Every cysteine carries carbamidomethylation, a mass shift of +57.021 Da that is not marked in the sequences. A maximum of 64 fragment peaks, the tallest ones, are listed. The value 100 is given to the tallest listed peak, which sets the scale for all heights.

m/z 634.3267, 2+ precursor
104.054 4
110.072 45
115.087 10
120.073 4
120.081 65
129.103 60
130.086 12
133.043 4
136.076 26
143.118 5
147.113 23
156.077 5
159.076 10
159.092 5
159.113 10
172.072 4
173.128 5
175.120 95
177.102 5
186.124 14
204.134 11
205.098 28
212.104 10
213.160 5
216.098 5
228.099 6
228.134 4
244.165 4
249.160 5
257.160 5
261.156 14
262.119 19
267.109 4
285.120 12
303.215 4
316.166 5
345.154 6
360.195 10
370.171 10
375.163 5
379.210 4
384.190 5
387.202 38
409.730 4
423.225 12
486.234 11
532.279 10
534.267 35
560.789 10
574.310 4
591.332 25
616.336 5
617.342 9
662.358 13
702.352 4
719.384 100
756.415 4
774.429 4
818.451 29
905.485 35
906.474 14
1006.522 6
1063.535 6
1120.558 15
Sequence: FGGTSVGKFPDR
Conf.: 99%
Calculated mass: 1266.6357 Da; Precursor mass error: +2.5 ppm; Matched intensity: 57%; Backbone bonds with an ion: 10 of 11; Protein: Aspartokinase (NCU04118, Q1K7N1); Species: Neurospora crassa
Fragment annotation:
  175.120 y1
  387.202 y3
  534.267 y4
  662.358 y5
  719.384 y6
  360.195 y6(2+)
  818.451 y7
  409.730 y7(2+)
  905.485 y8
  1006.522 y9
  532.279 y10(2+)
  1120.558 y11
  560.789 y11(2+)
  205.098 b2
  262.119 b3
  370.171 y3-NH3
  702.352 y6-NH3
  345.154 b4-H2O
  177.102 a2
  159.076 internal-GT
  186.124 internal-GK
  216.098 internal-GGT
  120.081 immonium F

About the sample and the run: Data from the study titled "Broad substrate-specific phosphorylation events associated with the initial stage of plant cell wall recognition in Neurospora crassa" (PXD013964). Sample: Neurospora crassa. Sample details: strain: FGSC 2489; genotype: wild type; medium: Vogel's salts, pre-grown on 2% sucrose; treatment: cellobiose; dose: 0.5%; time: 2 minute. The protease used was trypsin. Data acquired on Q Exactive.